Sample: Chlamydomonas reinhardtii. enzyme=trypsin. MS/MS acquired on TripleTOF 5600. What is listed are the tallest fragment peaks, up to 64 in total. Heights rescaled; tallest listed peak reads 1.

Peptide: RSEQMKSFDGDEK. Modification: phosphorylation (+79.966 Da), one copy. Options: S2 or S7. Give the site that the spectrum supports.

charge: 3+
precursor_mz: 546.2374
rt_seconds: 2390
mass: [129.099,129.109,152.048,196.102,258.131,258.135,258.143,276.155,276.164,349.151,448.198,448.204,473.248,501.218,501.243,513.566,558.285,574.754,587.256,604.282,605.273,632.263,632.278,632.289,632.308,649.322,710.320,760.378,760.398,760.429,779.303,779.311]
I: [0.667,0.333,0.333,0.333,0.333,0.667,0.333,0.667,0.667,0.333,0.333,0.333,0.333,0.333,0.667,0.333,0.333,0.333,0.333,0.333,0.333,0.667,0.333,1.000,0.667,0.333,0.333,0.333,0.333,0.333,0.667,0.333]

On the basis of b4 at 501.243 and b6 at 760.378, the site that fits is S7, not S2. Site assignment: S7 (RSEQMKS(ph)FDGDEK).

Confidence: 99%
Fragment assignments: 276.155 -> y2, 448.204 -> y4, 501.243 -> b4, 632.278 -> b5, 760.378 -> b6, 258.143 -> y2-H2O, 779.311 -> y7-H3PO4, 574.754 -> b10-H3PO4^2+, 473.248 -> a4, 513.566 -> parent-H3PO4^3+